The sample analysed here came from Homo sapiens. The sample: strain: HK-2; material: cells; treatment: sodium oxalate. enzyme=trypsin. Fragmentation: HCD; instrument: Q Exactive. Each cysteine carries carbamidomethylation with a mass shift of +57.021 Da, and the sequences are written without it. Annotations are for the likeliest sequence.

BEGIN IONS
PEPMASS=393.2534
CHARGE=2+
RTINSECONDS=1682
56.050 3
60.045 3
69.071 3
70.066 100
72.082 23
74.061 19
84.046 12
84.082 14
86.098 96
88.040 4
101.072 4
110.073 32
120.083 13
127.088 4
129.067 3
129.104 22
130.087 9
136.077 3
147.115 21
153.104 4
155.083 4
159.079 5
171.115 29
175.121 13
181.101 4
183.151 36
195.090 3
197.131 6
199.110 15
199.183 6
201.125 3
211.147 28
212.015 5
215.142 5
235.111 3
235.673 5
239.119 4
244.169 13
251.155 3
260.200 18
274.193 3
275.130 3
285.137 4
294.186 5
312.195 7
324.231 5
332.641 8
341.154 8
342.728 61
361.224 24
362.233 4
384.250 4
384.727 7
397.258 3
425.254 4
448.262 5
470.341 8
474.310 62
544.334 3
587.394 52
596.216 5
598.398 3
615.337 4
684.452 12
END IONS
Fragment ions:
imm. S 60.045
imm. P 70.066
imm. V 72.082
a1+ 74.061
imm. L/I 86.098
a2+ 171.115
y1+ 175.121
b2-H2O+ 181.101
int. PL-CO 183.151
b2+ 199.110
int. LS 201.125
int. PL 211.147
y2+ 274.193
b3-H2O+ 294.186
b3+ 312.195
int. PLL 324.231
y6++ 342.728
y3+ 361.224
precursor-H2O++ 384.250
y4+ 474.310
y5+ 587.394
y6+ 684.452
Best hit: TPLLSVR [0.95]
Mods: none; Formula: C35H64N10O10; Theoretical neutral mass: 784.4807 Da; Error: +14.7 ppm; Intensity explained: 67%; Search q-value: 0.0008; Source protein: Serrate RNA effector molecule homolog (SRRT, Q9BXP5); Species: Homo sapiens; Cleavage: one end was not made by the enzyme